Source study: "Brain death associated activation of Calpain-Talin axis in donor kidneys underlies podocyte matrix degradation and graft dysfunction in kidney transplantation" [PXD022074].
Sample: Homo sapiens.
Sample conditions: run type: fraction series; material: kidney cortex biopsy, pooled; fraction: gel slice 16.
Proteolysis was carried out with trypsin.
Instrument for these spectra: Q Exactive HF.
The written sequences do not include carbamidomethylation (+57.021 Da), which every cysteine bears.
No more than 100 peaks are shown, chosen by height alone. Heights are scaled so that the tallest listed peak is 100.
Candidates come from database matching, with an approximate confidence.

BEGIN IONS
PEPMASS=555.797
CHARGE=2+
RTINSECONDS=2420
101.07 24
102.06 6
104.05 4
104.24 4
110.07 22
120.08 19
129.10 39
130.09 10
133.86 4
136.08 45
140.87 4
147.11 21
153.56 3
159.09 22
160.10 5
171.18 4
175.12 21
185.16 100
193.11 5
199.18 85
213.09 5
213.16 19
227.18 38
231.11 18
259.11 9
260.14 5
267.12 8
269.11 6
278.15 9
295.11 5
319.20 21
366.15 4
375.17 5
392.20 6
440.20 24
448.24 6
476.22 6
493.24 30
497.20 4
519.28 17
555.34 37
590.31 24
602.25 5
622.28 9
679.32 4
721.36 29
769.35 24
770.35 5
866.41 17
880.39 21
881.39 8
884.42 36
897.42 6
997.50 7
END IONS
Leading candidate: ILYMAAETAK
How sure: firm
Explained intensity: 46%; Cleavages seen: 8 of 9; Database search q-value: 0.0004; From protein: Glycine N-acyltransferase (GLYAT, Q6IB77); Organism: Homo sapiens; Observed mass: 1109.579 Da; Residues the ladder does not order: T8-A9
Fragment annotation: E immonium 102.06, M immonium 104.05, y1-H2O 129.10, y1-NH3 130.09, Y immonium 136.08, y1 147.11, a2 199.18, b2 227.18, y5++ 260.14, internal-YM-CO 267.12, internal-YM 295.11, y3 319.20, internal-YMA 366.15, y4 448.24, y5 519.28, y6 590.31, y7 721.36, y8-H2O 866.41, y8 884.42, y9 997.50